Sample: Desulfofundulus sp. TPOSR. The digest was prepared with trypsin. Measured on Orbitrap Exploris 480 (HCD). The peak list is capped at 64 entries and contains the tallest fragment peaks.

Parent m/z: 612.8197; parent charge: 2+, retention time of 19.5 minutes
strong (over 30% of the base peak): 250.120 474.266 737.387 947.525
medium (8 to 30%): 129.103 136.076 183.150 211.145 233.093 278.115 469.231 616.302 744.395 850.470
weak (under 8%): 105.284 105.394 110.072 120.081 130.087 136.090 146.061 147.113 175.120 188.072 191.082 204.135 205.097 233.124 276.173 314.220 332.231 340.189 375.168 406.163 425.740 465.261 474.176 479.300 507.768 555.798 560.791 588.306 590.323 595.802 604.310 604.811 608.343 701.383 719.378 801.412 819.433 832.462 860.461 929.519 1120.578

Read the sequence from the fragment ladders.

The precursor is at m/z 612.8197, its charge is 2+, and its neutral mass is 1223.625 Da.

The y series is read from the C-terminus and starts from water plus a proton (19.018):
y1 147.113: +128.095 = K
y2 204.135: +57.022 = G
y3 332.231: +128.096 = K
y4 479.300: +147.069 = F
y5 608.343: +129.043 = E
y6 737.387: +129.044 = E
y7 850.470: +113.083 = L/I
y8 947.525: +97.055 = P
Between the last y ion and the whole peptide (MH+): 277.11 = a gap consistent with N + Y

b ions, from the N-terminus, starting at a proton (1.007):
b2 278.115: +277.108 = a gap consistent with N + Y
b3 375.168: +97.053 = P

What the steps support is [gap 277.108]PLEEFKGK; they leave the rest open. Mass does not tell L from I, so L stands for either.

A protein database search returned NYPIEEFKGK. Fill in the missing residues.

277.108 Da is NY, whose residues add up to 277.106.
Whole peptide: calculated 1223.619 Da, measured 1223.625.

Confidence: 0.99
Annotation: y1 +K at 147.113; y2 +G at 204.135; y3 +K at 332.231; y4 +F at 479.300; y5 +E at 608.343; y6 +E at 737.387; y7 +I at 850.470; y7(2+) at 425.740; y8 +P at 947.525; y8(2+) at 474.266; y9(2+) +Y at 555.798; b2 +NY at 278.115; b3 +P at 375.168; y1-H2O at 129.103; y1-NH3 at 130.087; y3-H2O at 314.220; y6-H2O at 719.378; y7-H2O at 832.462; y8-H2O at 929.519; y8-H2O(2+) at 465.261; a2 at 250.120; prec-NH3(2+) at 604.310; int. PI-CO at 183.150; int. PI at 211.145; int. FK at 276.173; int. PIE at 340.189; int. EEF at 406.163; int. PIEE at 469.231; int. PIEEF at 616.302; int. PIEEFK at 744.395; immonium F at 120.081; immonium Y at 136.076; prec-NH3(2+) isotope at 604.811